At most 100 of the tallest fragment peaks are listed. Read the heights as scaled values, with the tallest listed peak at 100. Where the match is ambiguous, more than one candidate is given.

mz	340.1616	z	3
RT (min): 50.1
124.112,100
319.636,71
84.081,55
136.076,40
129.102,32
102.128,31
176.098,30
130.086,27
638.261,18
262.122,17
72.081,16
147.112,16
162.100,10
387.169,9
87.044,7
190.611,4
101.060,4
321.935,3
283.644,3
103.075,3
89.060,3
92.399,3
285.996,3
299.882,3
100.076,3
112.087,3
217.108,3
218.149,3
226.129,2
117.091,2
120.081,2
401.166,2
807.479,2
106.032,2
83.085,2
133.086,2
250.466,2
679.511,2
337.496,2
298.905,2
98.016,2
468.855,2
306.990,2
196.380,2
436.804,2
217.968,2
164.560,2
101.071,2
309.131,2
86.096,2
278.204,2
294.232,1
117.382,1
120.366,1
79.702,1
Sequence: [Carbamidomethyl]-RHGDDYAK
Conf.: 40%
Close rivals: RH[Carbamidomethyl]GDDYAK - 20%; RHGD[Carbamidomethyl]DYAK - 10%
The doubt is over which residue is modified.
Observed mass: 1017.463 Da
Annotation for the first candidate: Imm-K-NH3 84.081; Imm-R-NH3 112.087; y1-H2O 129.102; y1-NH3 130.086; Imm-Y 136.076; y1 147.112; b2 2+ 176.098; y2 218.149; b4 2+ 262.122; b5 2+ 319.636; b6 2+ 401.166; b5 638.261

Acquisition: Sample details: organism: Helicobacter pylori. Cleavage enzyme: trypsin.